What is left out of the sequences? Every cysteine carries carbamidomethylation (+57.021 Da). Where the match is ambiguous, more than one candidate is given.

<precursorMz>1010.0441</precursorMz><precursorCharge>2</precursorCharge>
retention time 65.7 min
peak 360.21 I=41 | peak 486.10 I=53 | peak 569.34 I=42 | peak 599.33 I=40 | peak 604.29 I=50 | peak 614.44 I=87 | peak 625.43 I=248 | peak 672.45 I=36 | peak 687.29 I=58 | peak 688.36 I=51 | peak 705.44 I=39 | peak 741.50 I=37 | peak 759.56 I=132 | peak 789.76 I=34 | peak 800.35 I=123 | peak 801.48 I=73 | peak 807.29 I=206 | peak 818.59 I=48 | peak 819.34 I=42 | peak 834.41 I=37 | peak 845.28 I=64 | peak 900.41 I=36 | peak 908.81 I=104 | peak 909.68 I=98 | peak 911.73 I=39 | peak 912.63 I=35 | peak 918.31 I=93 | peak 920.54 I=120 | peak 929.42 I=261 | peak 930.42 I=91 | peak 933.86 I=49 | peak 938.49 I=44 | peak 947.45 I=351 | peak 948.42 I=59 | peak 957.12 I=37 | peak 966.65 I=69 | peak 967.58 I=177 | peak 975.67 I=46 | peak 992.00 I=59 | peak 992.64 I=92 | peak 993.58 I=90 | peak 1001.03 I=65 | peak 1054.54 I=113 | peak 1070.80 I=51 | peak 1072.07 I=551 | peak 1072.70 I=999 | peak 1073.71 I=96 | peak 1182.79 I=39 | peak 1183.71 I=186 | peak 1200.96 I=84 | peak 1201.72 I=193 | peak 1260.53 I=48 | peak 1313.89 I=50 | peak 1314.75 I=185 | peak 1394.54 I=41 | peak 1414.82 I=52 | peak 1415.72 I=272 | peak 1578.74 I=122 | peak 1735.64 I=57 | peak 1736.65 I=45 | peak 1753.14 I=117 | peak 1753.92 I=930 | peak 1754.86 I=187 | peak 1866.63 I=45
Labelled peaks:
* 625.43 = y5
* 759.56 = y6 +K(+6.02)
* 975.67 = y8 +SE
* 1072.70 = y9 +P
* 1201.72 = y10 +E
* 1314.75 = y11 +L
* 1415.72 = y12 +T
* 1578.74 = y13 +Y
* 918.31 = y15^2+ +QQ
* 604.29 = b5
* 705.44 = b6 +T
* 818.59 = b7 +L
* 947.45 = b8 +E
* 1260.53 = b11 +PSE
* 1753.92 = b15
* 741.50 = y6-18
* 1054.54 = y9-18
* 1183.71 = y10-18
* 687.29 = b6-18
* 800.35 = b7-18
* 929.42 = b8-18
* 1001.03 = parent-18^2+
* 930.42 = b8-18 M+1
* 948.42 = b8 M+1
* 1073.71 = y9 M+1
* 1754.86 = b15 M+1
Interpretation: ALQQYTLEPSEK(+6.02)PFDLK(+6.02)
Match confidence: 99%
Theoretical neutral mass: 2018.0763 Da | Precursor error: -1.3 ppm | Matched intensity: 63% | Species: Mus musculus | Neutral mass: 2018.074 Da | Residues the ladder does not order: A1-L2, S10-E11, P13-D15, L16-K17

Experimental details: Species of origin: Mus musculus. The sample: strain: TtT/GF; material: cultured cells; silac mix: vehicle (light) and SB431542 TGFβ receptor I inhibitor (heavy); fraction: fraction 5. Proteins were digested with trypsin. MS used: LTQ Orbitrap. Expect fragment mass errors of up to 0.5 m/z.